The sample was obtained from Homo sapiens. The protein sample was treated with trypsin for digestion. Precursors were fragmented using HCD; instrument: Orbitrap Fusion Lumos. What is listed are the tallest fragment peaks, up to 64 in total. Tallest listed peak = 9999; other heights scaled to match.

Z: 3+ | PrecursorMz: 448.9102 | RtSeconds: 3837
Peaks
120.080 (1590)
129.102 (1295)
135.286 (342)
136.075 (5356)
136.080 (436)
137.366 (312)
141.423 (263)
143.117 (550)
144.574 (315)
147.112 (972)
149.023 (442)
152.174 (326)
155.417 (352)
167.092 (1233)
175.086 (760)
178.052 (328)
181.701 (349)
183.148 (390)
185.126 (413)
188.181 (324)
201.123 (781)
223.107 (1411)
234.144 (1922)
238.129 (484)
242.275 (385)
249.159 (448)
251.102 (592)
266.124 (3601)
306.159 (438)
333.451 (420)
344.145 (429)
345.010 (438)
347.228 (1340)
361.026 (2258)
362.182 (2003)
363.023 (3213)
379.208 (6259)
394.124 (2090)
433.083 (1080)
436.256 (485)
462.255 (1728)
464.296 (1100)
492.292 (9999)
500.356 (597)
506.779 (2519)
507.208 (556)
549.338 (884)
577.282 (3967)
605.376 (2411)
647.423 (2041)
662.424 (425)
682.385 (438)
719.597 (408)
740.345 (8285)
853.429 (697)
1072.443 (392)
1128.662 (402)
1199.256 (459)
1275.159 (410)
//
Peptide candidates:
1) (cam)-HALIIYDDLSK | 0.55
2) H(cam)ALIIYDDLSK | 0.15
3) another sequence or form | 0.30
Positional isomers that this scan does not fully resolve.
Observed mass: 1343.709 Da
Annotated peaks for the first candidate:
129.102	y1-18
136.075	imm(Y)
147.112	y1
167.092	a1
185.126	internal AL
201.123	internal LS
234.144	y2
238.129	a2
266.124	b2
344.145	internal DDL
347.228	y3
379.208	b3
394.124	internal YDD
462.255	y4
464.296	a4
492.292	b4
507.208	internal IYDD
577.282	y5
605.376	b5
740.345	y6
853.429	y7